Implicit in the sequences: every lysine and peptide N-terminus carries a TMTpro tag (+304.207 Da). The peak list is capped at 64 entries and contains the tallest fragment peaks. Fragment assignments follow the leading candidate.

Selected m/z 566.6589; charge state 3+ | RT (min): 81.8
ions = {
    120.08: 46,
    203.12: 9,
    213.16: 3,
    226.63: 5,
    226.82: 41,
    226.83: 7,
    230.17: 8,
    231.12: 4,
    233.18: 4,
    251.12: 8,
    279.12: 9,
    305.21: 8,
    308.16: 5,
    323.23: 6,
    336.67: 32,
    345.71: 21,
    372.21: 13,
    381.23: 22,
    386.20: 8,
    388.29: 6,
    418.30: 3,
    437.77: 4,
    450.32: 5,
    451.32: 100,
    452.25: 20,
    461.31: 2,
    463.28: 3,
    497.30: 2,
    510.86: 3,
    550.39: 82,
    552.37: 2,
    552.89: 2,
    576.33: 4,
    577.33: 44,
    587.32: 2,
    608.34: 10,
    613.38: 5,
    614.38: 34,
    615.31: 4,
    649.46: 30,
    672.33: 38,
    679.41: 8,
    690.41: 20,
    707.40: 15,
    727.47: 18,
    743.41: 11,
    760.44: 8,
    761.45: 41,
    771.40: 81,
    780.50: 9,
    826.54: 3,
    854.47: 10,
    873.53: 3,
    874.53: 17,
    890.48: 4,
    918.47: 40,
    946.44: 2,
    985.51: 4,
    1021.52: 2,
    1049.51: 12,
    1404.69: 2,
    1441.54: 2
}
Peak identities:
120.08	imm. F
203.12	int MV-CO
231.12	int MV
251.12	int FM-CO
279.12	int FM
305.21	whole tag
451.32	y1+
452.25	b1+
550.39	y2+
587.32	a2+
608.34	b3-CH4SO+
615.31	b2+
649.46	y3+
672.33	b3+
707.40	b4-CH4SO+
743.41	a4+
771.40	b4+
780.50	y4+
854.47	b5-CH4SO+
890.48	a5+
918.47	b5+
985.51	b6-CH4SO+
1021.52	a6+
1049.51	b6+
Possible identities: {"M[+15.9949]YGVFMVVK": "confident, 99%"}
Modifications: oxidation on M1 | Chemical formula: C67[13C]14H130N12[15N]4O18S2 | Theoretical neutral mass: 1696.9542 Da | Error: +0.4 ppm | Bond coverage: 8 of 8 | Protein: FecR protein domain-containing protein (Bd2642, Q6MJX4) | Organism: Bdellovibrio bacteriovorus
Further peaks fit a co-eluting peptide: SANIALVLYK, charge 3, m/z 567.36; its peaks: b2+ 463.28, b3+ 577.33, y2+ 614.38, b4+ 690.41, y3+ 727.47, b5+ 761.45, b6+ 874.53

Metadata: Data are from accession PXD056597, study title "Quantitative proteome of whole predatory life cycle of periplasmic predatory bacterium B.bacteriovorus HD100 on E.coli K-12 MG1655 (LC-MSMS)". The origin of the sample is Bdellovibrio bacteriovorus HD100. Sample details: strain: HD100 and K-12 MG1655; material: cell pellet; genotype: wild type; medium: Ca/HEPES buffer. Proteins were proteolysed with trypsin. MS instrument: Orbitrap Fusion Lumos.